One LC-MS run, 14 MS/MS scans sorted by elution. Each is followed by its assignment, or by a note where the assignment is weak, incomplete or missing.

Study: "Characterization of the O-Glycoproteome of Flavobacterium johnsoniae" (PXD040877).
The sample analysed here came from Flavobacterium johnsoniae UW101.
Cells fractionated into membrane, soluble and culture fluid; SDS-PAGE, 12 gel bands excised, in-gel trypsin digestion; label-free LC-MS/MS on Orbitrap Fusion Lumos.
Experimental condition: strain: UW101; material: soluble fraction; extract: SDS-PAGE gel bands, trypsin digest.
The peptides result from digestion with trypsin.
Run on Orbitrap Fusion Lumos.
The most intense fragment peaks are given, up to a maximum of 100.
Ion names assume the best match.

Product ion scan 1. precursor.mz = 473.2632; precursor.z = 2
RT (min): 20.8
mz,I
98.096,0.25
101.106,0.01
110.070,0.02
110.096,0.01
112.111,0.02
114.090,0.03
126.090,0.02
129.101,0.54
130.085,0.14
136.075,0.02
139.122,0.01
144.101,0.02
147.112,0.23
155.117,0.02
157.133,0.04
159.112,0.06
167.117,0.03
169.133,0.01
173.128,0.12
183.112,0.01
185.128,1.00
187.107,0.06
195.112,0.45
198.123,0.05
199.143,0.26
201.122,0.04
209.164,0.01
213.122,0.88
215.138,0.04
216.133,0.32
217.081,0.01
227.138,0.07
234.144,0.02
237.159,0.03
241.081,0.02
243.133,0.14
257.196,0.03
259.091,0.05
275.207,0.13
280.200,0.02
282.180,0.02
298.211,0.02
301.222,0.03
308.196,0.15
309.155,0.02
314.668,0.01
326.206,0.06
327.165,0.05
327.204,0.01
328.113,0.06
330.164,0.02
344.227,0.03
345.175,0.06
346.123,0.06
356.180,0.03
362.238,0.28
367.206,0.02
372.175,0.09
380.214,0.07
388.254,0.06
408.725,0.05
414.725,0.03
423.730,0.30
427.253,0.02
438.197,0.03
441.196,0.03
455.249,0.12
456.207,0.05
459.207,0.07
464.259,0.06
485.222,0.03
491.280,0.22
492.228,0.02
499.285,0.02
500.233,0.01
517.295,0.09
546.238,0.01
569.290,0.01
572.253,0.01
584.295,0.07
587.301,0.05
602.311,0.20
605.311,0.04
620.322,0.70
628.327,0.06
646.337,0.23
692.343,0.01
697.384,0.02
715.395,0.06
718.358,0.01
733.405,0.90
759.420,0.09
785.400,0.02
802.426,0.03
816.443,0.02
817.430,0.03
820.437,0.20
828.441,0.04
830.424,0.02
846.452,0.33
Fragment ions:
- 185.13: a2
- 733.41: y6
- 213.12: b2
- 620.32: y5
- 129.10: y1-H2O
- 195.11: b2-H2O
- 216.13: int(SK)
- 362.24: y3
- 98.10: a1
- 147.11: y1
- 491.28: y4
- 602.31: y5-H2O
- 820.44: y7
- 308.20: b3-H2O
- 130.09: y1-NH3
- 243.13: int(IE)
- 275.21: y2
- 455.25: b4
- 173.13: int(SI-CO)
- 372.18: int(IEE)
- 459.21: int(SIEE)
- 584.30: b5
- 346.12: int(EES)
- 715.40: y6-H2O
- 345.18: int(ESK)
- 326.21: b3
- 464.26: prec-H2O 2+
- 328.11: int(EES-H2O)
- 327.17: int(ESK-H2O)
- 259.09: int(EE)
- 198.12: int(SK-H2O)
- 215.14: int(IE-CO)
- 201.12: int(SI)
- 802.43: y7-H2O
- 344.23: y3-H2O
- 257.20: y2-H2O
- 427.25: a4
- 330.16: int(SIE)
- 126.09: b1
- 367.21: y6 2+
- 298.21: a3
- 241.08: int(EE-H2O)
- 183.11: int(SI-H2O)
- 217.08: int(ES)
- 101.11: Imm-K
ID: [Delta:H(2)C(2)]-VSIEESKK
Estimated confidence: 80%

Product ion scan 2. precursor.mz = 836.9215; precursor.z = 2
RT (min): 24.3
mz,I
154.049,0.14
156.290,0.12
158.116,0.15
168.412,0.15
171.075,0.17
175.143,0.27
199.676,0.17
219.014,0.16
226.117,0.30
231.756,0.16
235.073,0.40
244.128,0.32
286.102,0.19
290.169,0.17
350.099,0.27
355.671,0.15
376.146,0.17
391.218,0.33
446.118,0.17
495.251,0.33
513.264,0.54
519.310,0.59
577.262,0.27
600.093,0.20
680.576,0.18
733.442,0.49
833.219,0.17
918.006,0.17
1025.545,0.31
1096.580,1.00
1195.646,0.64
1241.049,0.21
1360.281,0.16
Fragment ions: none made
ID: no confident match

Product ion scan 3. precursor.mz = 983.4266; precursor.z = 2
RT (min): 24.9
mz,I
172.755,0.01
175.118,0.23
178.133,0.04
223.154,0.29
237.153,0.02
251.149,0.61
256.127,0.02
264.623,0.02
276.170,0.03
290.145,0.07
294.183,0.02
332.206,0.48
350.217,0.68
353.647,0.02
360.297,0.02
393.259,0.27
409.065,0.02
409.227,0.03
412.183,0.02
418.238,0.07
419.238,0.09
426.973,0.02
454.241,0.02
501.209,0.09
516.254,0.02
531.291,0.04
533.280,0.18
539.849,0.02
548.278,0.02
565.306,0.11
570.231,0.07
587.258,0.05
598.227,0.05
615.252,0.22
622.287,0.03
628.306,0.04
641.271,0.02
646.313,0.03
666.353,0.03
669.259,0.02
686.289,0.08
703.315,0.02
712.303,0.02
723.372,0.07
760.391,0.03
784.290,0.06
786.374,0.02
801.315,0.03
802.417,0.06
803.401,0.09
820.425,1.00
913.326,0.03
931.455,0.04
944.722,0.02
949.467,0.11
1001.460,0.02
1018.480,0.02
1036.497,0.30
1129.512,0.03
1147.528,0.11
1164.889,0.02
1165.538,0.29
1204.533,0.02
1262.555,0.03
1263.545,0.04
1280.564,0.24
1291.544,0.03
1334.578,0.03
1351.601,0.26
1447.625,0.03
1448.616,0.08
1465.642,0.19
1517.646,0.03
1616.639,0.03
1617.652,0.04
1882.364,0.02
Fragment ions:
- 820.43: y7
- 350.22: b3
- 251.15: b2
- 332.21: b3-H2O
- 1036.50: y9
- 1165.54: y10
- 223.15: a2
- 1351.60: y12
- 1280.56: y11
- 175.12: y1
- 615.25: b5
- 1465.64: y13
- 1147.53: y10-H2O
- 949.47: y8
- 565.31: y4
- 501.21: b4
- 803.40: y7-NH3
- 686.29: b6
- 1448.62: y13-NH3
- 290.15: y2
- 723.37: y6
- 418.24: y3
- 784.29: b7-NH3
- 802.42: y7-H2O
- 598.23: b5-NH3
- 587.26: a5
- 531.29: int(PGTFK)
- 1263.55: y11-NH3
- 931.46: y8-H2O
- 1617.65: y14 isotope
- 1616.64: y14
- 801.32: b7
- 1262.56: y11-H2O
- 646.31: int(PGTFKD)
- 666.35: y5
- 913.33: b8-NH3
- 1334.58: y12-NH3
- 1447.63: y13-H2O
- 276.17: int(FK)
- 669.26: b6-NH3
- 1018.48: y9-H2O
- 548.28: y4-NH3
- 256.13: int(PGT)
ID: HLVC[Trioxidation]NADESEPGTFKDR
Estimated confidence: 90%

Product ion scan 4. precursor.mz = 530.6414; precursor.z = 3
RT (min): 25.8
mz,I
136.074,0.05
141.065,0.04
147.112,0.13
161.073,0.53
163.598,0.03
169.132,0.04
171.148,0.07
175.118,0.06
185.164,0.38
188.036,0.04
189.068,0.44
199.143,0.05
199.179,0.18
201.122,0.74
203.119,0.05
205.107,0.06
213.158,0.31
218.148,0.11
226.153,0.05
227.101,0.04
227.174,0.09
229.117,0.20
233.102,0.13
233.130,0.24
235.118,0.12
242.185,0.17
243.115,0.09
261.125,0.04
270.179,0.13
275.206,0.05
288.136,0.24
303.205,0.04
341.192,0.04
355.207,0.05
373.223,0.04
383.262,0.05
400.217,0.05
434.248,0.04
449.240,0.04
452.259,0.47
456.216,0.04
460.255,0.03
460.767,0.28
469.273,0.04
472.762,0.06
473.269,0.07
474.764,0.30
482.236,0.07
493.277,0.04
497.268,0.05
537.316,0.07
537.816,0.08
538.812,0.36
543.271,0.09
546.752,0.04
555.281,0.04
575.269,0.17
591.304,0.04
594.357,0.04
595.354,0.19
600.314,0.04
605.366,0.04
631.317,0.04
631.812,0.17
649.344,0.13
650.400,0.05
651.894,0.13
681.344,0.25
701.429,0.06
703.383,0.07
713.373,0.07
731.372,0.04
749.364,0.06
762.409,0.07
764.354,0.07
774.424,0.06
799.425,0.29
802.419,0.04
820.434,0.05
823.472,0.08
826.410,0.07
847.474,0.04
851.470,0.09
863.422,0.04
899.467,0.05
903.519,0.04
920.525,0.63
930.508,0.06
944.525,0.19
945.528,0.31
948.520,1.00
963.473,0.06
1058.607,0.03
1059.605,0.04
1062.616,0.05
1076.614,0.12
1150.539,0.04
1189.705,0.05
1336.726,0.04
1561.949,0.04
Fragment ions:
- 948.52: y9
- 201.12: y2-NH3
- 161.07: a2
- 452.26: y4
- 189.07: b2
- 185.16: int(VI-CO)
- 538.81: y10 2+
- 213.16: int(VI)
- 474.76: y9 2+
- 288.14: b3
- 595.35: y11 2+
- 199.18: int(II-CO)
- 242.19: int(IK)
- 651.89: y12 2+
- 147.11: y1
- 1076.61: y10
- 235.12: int(PH)
- 218.15: y2
- 851.47: y8
- 227.17: int(II)
- 930.51: y9-H2O
- 701.43: y13 2+
- 226.15: int(KP)
- 355.21: y3
- 400.22: int(GSVK[Formyl])
- 1189.71: y11
- 497.27: int(PGSVK[Formyl])
- 434.25: y4-H2O
- 1059.61: y10-H2O isotope
- 1058.61: y10-H2O
ID: GMVIIKPGSVK[Formyl]PHAK
Estimated confidence: 70%
Other possibilities: GMVIIKPGS[Formyl]VKPHAK, 10%; GMVIIK[Formyl]PGSVKPHAK, 5%
Too few site-determining ions to place the modification firmly.

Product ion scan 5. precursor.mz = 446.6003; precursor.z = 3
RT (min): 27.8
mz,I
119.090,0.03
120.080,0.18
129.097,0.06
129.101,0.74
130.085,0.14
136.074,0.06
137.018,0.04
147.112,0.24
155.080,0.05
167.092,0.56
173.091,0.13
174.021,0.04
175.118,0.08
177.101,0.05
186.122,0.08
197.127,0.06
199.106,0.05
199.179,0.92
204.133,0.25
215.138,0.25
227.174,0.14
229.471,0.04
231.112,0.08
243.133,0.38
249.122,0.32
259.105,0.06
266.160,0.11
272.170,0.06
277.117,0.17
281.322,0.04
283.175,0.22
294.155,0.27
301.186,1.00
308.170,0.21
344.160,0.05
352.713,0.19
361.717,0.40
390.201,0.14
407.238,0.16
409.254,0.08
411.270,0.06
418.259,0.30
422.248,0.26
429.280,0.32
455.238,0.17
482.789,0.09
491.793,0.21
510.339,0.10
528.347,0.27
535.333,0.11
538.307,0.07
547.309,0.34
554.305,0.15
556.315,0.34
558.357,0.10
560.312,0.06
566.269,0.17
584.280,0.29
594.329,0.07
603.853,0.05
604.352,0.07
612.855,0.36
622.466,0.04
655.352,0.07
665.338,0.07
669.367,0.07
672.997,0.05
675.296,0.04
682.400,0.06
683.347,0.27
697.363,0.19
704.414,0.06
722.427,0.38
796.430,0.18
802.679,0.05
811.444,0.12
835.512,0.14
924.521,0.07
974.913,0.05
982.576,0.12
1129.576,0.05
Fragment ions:
- 301.19: y3
- 199.18: a2
- 129.10: y1-H2O
- 361.72: y6 2+
- 243.13: int(IE)
- 722.43: y6
- 612.86: y10 2+
- 556.32: y9 2+
- 547.31: y9-H2O 2+
- 249.12: int(EF-CO)
- 429.28: y4
- 418.26: y7 2+
- 584.28: int(EFLH[Carbamidomethyl])
- 528.35: y5
- 294.16: int(H[Carbamidomethyl]V)
- 422.25: int(H[Carbamidomethyl]VK)
- 204.13: y2
- 215.14: int(IE-CO)
- 147.11: y1
- 283.18: y3-H2O
- 308.17: int(LH[Carbamidomethyl])
- 491.79: y8 2+
- 120.08: Imm-F
- 455.24: int(FLH[Carbamidomethyl])
- 277.12: int(EF)
- 407.24: int(LH[Carbamidomethyl]V)
- 554.31: int(FLH[Carbamidomethyl]V)
- 835.51: y7
- 227.17: b2
- 130.09: y1-NH3
- 390.20: int(IEF)
- 982.58: y8
- 266.16: int(H[Carbamidomethyl]V-CO)
- 535.33: int(LH[Carbamidomethyl]VK)
- 186.12: y2-H2O
- 604.35: y10-H2O 2+ isotope
- 411.27: y4-H2O
- 259.11: int(EF-H2O)
- 603.85: y10-H2O 2+
- 155.08: int(PG)
ID: IIEFLH[Carbamidomethyl]VKPGK
Estimated confidence: 90%

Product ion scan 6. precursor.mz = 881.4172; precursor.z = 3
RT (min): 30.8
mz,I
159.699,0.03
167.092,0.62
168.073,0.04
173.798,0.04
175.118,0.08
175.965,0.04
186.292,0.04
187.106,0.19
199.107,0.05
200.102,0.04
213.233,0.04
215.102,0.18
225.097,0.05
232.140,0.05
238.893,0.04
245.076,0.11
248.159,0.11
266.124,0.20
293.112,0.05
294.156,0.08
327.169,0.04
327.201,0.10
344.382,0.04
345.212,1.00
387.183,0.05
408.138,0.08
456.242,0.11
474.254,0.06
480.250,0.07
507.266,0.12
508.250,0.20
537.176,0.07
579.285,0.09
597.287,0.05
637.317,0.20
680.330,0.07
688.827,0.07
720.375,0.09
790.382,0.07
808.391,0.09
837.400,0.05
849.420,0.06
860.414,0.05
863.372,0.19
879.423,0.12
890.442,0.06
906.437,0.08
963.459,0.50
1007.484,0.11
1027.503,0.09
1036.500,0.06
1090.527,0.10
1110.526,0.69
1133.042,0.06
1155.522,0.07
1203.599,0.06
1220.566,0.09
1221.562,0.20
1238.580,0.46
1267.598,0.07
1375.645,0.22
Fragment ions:
- 1110.53: y10
- 963.46: y9
- 1238.58: y11
- 1375.65: y12
- 266.12: int(H[Carbamidomethyl]A)
- 508.25: b4
- 1221.56: y11-NH3
- 187.11: a2
- 215.10: b2
- 879.42: b8
- 507.27: y4
- 1007.48: b9
- 1090.53: b10-CH4SO
- 579.29: b5
- 808.39: b7
- 720.38: y6
- 1220.57: y11-H2O
- 906.44: y8
- 294.16: int(VH[Carbamidomethyl])
- 175.12: y1
- 480.25: a4
- 680.33: b6
- 790.38: b7-H2O
- 1267.60: b11
- 849.42: y7
- 1203.60: b11-CH4SO
- 232.14: y2
- 200.10: int(QA)
ID: DVVH[Carbamidomethyl]ATQAQM[Oxidation]LHQFGGENVFQGR
Estimated confidence: 75%

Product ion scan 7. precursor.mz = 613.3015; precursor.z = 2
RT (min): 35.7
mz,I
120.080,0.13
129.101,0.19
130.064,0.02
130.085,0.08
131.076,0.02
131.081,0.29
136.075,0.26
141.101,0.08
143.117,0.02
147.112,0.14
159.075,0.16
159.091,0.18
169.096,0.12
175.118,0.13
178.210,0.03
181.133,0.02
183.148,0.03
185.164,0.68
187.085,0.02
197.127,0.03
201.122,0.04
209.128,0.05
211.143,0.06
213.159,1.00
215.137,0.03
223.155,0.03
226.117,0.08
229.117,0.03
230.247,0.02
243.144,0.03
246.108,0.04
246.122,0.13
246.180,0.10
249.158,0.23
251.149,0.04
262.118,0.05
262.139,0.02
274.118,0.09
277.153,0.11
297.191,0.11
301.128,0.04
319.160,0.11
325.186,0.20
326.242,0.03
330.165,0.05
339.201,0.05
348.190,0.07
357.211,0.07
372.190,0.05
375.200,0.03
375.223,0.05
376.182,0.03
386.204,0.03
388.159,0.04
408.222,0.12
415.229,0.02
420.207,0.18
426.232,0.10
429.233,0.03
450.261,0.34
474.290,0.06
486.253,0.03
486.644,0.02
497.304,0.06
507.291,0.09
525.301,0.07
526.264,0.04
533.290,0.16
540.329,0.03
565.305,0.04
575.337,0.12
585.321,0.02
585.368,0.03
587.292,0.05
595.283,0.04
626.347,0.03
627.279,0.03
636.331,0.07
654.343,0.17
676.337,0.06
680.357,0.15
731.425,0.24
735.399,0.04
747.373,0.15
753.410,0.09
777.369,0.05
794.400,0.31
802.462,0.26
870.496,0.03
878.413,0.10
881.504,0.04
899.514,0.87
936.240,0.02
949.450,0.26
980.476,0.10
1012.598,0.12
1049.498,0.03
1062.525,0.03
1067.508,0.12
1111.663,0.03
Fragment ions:
- 949.45: y8
- 136.08: Imm-Y
- 249.16: a2
- 159.09: Imm-W
- 747.37: y6
- 175.12: y1
- 277.15: b2
- 878.41: y7
- 348.19: b3
- 676.34: y5
- 587.29: y4-H2O
- 386.20: y3-NH3
- 1062.53: y9
ID: YLAMAAW[Oxidation]LDR
Estimated confidence: 70%

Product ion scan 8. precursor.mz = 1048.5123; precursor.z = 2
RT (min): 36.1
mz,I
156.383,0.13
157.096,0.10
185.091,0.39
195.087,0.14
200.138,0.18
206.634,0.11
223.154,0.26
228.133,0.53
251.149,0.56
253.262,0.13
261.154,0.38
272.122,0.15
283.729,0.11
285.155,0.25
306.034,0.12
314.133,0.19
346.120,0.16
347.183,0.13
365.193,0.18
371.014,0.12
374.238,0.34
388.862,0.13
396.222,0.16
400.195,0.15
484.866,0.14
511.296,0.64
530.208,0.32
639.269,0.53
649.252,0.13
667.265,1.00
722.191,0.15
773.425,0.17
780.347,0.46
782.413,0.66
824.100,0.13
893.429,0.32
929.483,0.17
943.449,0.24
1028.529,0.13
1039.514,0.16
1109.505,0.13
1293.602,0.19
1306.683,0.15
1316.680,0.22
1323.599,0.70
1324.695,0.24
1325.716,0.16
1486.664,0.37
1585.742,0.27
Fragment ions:
- 667.27: b6
- 1323.60: b12
- 511.30: y4
- 251.15: int(HL)
- 228.13: int(LN)
- 639.27: a6
- 780.35: b7
- 185.09: b2
- 261.15: y2
- 1486.66: b13
- 374.24: y3
- 530.21: b5
- 893.43: b8
- 1585.74: b14
- 223.15: int(HL-CO)
- 1316.68: y11
- 314.13: b3
- 365.19: int(HLN)
- 200.14: int(LN-CO)
- 773.43: y6
- 346.12: int(ETD)
- 1039.51: prec-H2O 2+
- 400.20: int(YVH)
- 1109.51: b10
- 649.25: b6-H2O
- 157.10: a2
ID: [Delta:H(2)C(2)]-SAETDHLLDTVDYVHLNK
Estimated confidence: 85%

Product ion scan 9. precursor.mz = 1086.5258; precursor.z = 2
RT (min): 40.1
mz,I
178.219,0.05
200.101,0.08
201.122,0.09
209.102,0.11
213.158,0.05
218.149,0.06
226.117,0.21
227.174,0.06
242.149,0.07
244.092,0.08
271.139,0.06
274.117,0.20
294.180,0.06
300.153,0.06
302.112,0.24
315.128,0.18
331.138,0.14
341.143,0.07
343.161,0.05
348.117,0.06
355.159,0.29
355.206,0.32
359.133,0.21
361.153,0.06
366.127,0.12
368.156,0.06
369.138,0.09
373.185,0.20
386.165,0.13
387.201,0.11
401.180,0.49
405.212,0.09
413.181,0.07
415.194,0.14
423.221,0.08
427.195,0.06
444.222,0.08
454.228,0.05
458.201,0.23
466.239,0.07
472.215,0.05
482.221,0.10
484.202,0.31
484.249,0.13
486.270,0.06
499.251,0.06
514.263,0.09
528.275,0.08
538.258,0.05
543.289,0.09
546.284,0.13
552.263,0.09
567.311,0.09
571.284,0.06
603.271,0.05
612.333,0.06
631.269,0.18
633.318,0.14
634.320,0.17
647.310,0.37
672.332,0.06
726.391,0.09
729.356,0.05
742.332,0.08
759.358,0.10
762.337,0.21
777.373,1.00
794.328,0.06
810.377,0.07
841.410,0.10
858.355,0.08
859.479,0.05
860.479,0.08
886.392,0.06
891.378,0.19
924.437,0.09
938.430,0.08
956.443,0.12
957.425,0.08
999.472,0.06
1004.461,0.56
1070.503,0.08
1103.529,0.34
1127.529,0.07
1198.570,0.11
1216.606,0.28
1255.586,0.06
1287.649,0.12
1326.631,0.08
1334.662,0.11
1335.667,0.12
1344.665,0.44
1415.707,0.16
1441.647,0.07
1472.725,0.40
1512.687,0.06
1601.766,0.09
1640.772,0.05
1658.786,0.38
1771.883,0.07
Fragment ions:
- 1004.46: y8
- 401.18: b4
- 1344.67: y12
- 1472.73: y14
- 1658.79: y16
- 647.31: y5
- 1103.53: y9
- 355.21: y3
- 1216.61: y10
- 302.11: b3
- 762.34: y6
- 373.19: a4
- 274.12: a3
- 891.38: y7
- 315.13: int(GEGA)
- 1415.71: y13
- 484.25: y4
- 1287.65: y11
- 956.44: b11
- 209.10: int(HA)
- 543.29: a6
- 201.12: y2-NH3
- 514.26: b5
- 1601.77: y15
- 938.43: b11-H2O
- 244.09: int(GEG)
- 200.10: int(AGA)
- 810.38: b9-H2O
- 466.24: y4-H2O
- 242.15: int(GAL)
- 1771.88: y17
- 486.27: a5
- 300.15: int(LGE)
- 218.15: y2
- 571.28: b6
- 213.16: int(VL)
- 1640.77: y16-H2O
ID: D[Dehydrated]GFVLGEGAGALVLEDYEHAK
Estimated confidence: 85%

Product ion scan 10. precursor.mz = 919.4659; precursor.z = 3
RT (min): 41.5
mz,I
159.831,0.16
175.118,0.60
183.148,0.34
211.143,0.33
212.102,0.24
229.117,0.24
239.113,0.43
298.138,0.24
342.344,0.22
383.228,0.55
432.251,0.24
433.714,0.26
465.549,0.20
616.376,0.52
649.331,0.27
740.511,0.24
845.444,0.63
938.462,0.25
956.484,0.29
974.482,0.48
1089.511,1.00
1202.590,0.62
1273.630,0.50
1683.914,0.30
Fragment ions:
- 1089.51: y10
- 845.44: y8
- 1202.59: y11
- 175.12: y1
- 616.38: y6
- 1273.63: y12
- 974.48: y9
- 956.48: b17 2+
- 938.46: b8
- 298.14: b3-H2O
- 229.12: b2
ID: IDSIFD[Dehydrated]HKIDGIFALDENDSVAALR
Estimated confidence: 20%
Other possibilities: IDSIFDHKID[Dehydrated]GIFALDENDSVAALR, 10%; IDS[Dehydrated]IFDHKIDGIFALDENDSVAALR, 5%
Too few site-determining ions to place the modification firmly.

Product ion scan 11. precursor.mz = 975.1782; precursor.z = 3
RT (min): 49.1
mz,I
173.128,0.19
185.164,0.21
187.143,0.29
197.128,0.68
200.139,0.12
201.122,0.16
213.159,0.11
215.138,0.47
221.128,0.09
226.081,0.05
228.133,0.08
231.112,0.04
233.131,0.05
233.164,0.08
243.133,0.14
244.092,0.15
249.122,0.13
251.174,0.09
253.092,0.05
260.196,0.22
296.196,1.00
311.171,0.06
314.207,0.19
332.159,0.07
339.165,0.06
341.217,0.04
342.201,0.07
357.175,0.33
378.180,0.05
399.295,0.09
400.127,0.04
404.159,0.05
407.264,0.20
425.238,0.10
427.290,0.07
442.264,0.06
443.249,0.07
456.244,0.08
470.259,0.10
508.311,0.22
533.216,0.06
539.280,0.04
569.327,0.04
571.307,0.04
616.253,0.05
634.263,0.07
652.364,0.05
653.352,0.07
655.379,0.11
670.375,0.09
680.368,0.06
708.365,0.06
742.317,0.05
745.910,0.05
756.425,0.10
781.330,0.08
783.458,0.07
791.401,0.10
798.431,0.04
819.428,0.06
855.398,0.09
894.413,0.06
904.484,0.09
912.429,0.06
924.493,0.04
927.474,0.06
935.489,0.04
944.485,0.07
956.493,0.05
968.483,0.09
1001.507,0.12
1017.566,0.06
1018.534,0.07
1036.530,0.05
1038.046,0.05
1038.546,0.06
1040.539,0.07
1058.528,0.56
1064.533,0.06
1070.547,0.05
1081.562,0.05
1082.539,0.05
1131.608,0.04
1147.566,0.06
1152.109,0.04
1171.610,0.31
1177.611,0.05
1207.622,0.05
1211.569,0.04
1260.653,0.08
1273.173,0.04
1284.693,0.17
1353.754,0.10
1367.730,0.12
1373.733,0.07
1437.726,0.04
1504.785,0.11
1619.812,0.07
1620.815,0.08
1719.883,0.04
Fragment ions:
- 296.20: b3-H2O
- 197.13: b2-H2O
- 1058.53: y10
- 215.14: b2
- 357.18: int(IEN)
- 1171.61: y11
- 187.14: a2
- 508.31: y4
- 260.20: y2
- 185.16: int(VI-CO)
- 407.26: y3
- 314.21: b3
- 173.13: int(TV-CO)
- 1284.69: y12
- 201.12: int(TV)
- 244.09: int(EN)
- 243.13: int(IE)
- 249.12: int(TF)
- 1001.51: y9
- 1367.73: y13-CH4SO
- 200.14: int(NI-CO)
- 1504.79: y14-CH4SO
- 655.38: y5
- 213.16: int(VI)
- 470.26: int(IENI)
- 756.43: y6
- 1353.75: b12
- 221.13: int(TF-CO)
- 399.30: a4
- 670.38: b6
- 228.13: int(NI)
- 456.24: int(VIEN)
- 1620.82: b14-NH3
- 1619.81: y15-CH4SO
- 342.20: int(VIE)
- 443.25: int(TVIE)
- 427.29: b4
- 783.46: b7
- 653.35: b6-NH3
- 944.49: y8
- 339.17: int(IEN-H2O)
- 819.43: b14 2+
- 652.36: b6-H2O
- 745.91: b13 2+
- 226.08: int(EN-H2O)
- 253.09: int(DH)
- 1207.62: b22 2+
- 341.22: int(NIL)
- 231.11: int(TF-H2O)
- 400.13: int(DHM[Oxidation])
ID: ITVIENILDKVDHM[Oxidation]IIGGGMTFTFIK as its M+2 isotope
Estimated confidence: 90%

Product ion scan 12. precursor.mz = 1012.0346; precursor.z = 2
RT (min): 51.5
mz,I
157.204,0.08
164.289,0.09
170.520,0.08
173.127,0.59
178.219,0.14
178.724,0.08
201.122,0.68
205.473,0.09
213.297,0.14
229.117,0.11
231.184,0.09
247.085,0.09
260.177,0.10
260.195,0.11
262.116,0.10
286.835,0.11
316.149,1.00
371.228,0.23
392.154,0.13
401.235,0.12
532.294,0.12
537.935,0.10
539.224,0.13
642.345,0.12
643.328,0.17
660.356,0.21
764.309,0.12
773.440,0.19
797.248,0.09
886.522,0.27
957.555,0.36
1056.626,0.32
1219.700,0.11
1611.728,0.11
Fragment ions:
- 316.15: b3
- 201.12: b2
- 173.13: a2
- 957.56: y8
- 1056.63: y9
- 886.52: y7
- 371.23: y3-H2O
- 660.36: y5
- 773.44: y6
- 643.33: y5-NH3
- 539.22: int(FNNY)
- 392.15: int(NNY)
- 642.35: y5-H2O
- 532.29: y4
- 229.12: int(ID)
- 260.20: y2
- 1219.70: y10
- 262.12: int(FN)
ID: SIDIFNNYVALLQE[Methyl]ELK
Estimated confidence: 70%
Other possibilities: SIDIFNNYVALLQEE[Methyl]LK, 15%
Too few site-determining ions to place the modification firmly.

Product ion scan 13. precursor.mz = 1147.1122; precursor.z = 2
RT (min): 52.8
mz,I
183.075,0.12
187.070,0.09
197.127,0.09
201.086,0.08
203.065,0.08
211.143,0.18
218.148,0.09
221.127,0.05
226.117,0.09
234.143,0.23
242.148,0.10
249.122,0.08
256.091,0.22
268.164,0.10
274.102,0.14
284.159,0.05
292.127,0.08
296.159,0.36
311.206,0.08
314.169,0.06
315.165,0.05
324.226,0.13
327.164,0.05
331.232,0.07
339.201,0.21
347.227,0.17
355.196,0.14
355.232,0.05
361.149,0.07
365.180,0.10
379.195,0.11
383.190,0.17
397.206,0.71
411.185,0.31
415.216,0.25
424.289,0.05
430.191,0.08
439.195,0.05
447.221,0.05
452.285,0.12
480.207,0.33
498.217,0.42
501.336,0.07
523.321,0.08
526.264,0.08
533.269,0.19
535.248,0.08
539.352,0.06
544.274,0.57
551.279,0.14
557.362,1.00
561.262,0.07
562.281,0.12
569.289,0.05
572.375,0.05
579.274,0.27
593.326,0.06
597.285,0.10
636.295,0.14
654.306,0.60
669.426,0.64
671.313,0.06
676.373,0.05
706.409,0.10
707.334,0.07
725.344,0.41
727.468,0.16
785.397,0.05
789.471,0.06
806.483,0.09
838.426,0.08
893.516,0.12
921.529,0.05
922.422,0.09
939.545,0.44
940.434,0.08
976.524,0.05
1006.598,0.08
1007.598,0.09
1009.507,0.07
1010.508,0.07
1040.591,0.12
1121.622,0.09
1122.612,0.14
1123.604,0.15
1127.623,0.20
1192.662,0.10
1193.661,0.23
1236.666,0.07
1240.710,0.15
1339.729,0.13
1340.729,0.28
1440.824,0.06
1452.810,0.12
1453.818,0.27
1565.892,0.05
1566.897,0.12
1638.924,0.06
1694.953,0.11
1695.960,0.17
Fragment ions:
- 557.36: y5
- 397.21: b4-H2O
- 544.27: b5-H2O
- 939.55: y9
- 725.34: b6
- 296.16: b3-H2O
- 415.22: b4
- 234.14: y2
- 1127.62: y11
- 383.19: int(PDGL)
- 347.23: y3
- 727.47: y7
- 1240.71: y12
- 324.23: int(LPL)
- 183.08: b2-H2O
- 562.28: b5
- 1040.59: y10
- 268.16: int(GLP)
- 922.42: b8-H2O
- 201.09: b2
- 940.43: b8
- 707.33: b6-H2O
- 539.35: y5-H2O
- 1440.82: y14
- 314.17: b3
- 593.33: int(PDGLPL)
- 439.20: int(FYQ)
- 921.53: y9-H2O
ID: [Acetyl]-ASITFYQSLLSTPDGLPLLSK
Estimated confidence: 90%

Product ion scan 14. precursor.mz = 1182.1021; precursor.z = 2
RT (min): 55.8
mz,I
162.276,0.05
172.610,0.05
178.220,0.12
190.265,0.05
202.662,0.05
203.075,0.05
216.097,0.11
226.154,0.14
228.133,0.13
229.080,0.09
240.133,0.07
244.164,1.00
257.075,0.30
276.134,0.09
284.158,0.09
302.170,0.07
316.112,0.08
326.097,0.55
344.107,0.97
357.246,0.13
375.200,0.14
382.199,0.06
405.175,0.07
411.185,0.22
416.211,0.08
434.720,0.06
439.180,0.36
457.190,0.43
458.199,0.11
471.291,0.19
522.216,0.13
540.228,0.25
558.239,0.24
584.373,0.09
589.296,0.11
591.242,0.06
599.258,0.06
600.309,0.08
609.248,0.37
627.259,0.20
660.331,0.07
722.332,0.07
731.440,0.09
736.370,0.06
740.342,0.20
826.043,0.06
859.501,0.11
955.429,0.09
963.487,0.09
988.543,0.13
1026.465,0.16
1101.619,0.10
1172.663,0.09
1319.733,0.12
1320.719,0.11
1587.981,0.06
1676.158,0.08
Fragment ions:
- 244.16: y2
- 344.11: b3
- 326.10: b3-H2O
- 457.19: b4
- 439.18: b4-H2O
- 257.08: b2
- 540.23: b5-H2O
- 558.24: b5
- 627.26: b6-H2O
- 740.34: b7-H2O
- 471.29: y4
- 1026.47: b10-H2O
- 226.15: y2-H2O
- 375.20: int(FIN)
- 988.54: y9
- 228.13: int(LN)
- 357.25: y3
- 1319.73: y12
- 859.50: y8
- 216.10: int(NT)
- 1101.62: y10
- 229.08: a2
- 955.43: b9-H2O
- 584.37: y5
- 1172.66: y11
- 731.44: y6
- 276.13: int(GAF)
- 284.16: int(SLT-H2O)
- 416.21: int(TSLN)
- 316.11: a3
- 302.17: int(SLT)
- 405.18: int(EGAF)
ID: [Delta:H(2)C(2)]-DDSLTSLNTAFAIEGAFINIPK
Estimated confidence: 90%